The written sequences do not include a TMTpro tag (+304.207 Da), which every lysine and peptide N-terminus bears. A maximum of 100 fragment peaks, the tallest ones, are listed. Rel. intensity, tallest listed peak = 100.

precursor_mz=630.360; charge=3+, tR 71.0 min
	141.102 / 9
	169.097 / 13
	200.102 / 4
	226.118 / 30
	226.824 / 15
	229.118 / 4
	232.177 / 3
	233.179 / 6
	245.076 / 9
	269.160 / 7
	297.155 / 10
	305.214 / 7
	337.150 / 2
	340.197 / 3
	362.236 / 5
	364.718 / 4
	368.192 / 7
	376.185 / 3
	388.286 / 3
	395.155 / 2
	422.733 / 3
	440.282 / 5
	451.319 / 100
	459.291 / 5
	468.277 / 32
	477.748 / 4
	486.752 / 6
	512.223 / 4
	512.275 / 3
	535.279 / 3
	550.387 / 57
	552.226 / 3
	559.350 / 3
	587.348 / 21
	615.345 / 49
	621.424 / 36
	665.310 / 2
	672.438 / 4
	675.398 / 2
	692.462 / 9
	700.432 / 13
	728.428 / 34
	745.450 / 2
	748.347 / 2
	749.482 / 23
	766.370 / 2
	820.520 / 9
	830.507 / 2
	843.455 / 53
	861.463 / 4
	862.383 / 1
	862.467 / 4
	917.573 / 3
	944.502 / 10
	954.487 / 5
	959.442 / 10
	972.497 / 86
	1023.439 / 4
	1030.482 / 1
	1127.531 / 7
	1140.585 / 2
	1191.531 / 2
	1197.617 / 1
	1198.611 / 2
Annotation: 451.319: y1 +K | 550.387: y2 +V | 621.424: y3 +A | 692.462: y4 +A | 749.482: y5 +G | 820.520: y6 +A | 917.573: y7 +P | 459.291: y7²⁺ | 468.277: b1 +Y | 615.345: b2 +F | 728.428: b3 +I | 843.455: b4 +D | 972.497: b5 +E | 1140.585: b7 +PA | 1197.617: b8 +G | 954.487: b5-H2O | 440.282: a1 | 587.348: a2 | 700.432: a3 | 944.502: a5 | 141.102: int. PA-CO | 169.097: int. PA | 200.102: int. AGA | 226.118: int. PAG | 229.118: int. ID | 245.076: int. DE | 297.155: int. PAGA | 368.192: int. PAGAA | 376.185: int. FID | 305.214: tag ion
First choice: YFIDEPAGAAVK, almost certain, 99%
Mods: only the fixed ones
Elemental formula: C76[13C]14H139N15[15N]4O24
Share of listed intensity explained: 83%
Bond coverage: 11 of 11
Protein: Regulatory protein (phcB, Q6MIS7)
Stretches of unproven order: none
Further peaks fit a co-eluting peptide: GPQLPAPNM[+15.9949]LMMDR, 3+, precursor 630.99. Ions: 552.226: y4 | 665.310: y5 | 1023.439: y8 | 1191.531: y10

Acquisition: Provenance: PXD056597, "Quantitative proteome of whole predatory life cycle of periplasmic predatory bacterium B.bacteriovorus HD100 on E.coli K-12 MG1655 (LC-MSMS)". Derived from Bdellovibrio bacteriovorus HD100. Recorded for this sample: strain: HD100 and K-12 MG1655; material: cell pellet; genotype: wild type; medium: Ca/HEPES buffer. The sample was digested using trypsin. The measurements were made on Orbitrap Fusion Lumos.